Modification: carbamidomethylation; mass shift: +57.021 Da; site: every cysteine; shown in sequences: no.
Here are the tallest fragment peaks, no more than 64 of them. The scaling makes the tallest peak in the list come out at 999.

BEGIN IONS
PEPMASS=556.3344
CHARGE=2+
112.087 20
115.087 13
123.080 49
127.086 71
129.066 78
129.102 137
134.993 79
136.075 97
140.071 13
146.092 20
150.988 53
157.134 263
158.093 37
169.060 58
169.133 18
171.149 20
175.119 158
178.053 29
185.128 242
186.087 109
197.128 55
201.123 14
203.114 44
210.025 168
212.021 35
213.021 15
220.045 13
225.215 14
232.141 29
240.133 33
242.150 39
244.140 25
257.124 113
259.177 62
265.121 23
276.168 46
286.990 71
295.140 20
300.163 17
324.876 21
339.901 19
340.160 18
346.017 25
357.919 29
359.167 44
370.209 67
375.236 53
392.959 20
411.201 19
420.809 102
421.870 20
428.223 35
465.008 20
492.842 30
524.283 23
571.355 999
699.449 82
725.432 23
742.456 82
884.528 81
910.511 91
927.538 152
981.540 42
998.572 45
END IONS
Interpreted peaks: 175.119 -> y1; 276.168 -> y2; 375.236 -> y3; 571.355 -> y5; 742.456 -> y6; 927.538 -> y8; 998.572 -> y9; 185.128 -> b2; 242.150 -> b3; 370.209 -> b4; 158.093 -> y1-17; 725.432 -> y6-17; 910.511 -> y8-17; 981.540 -> y9-17; 524.283 -> b5-17; 157.134 -> a2; 129.066 -> internal AG; 169.133 -> internal PV-28; 186.087 -> internal GQ; 197.128 -> internal PV; 201.123 -> internal VT; 257.124 -> internal AGQ; 428.223 -> internal AGQK(carb); 112.087 -> imm. R-17
Rank 1: IAGQK(carb)PVVTR
Probability correct: 0.90
Other possibilities: none
Theoretical neutral mass: 1110.6509 Da
From protein: Large ribosomal subunit protein uL5 (rplE, Q31L19)
Residues: 59-68
Protein's organism: Synechococcus elongatus
Neutral mass: 1110.654 Da

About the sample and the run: The sample is from Synechococcus elongatus PCC 7942 = FACHB-805. The sample: strain: PCC 7942; material: cells; genotype: sucrose export strain (CscB-SPS); extract: streptavidin-enriched biotinylated proteins; comparison: ManS-APEX2 bait versus parent strain without fusion. Digestion was done with trypsin. Instrument | Q Exactive. The peak lists were processed by MaxQuant, which moves fragments of known charge to their 1+ m/z.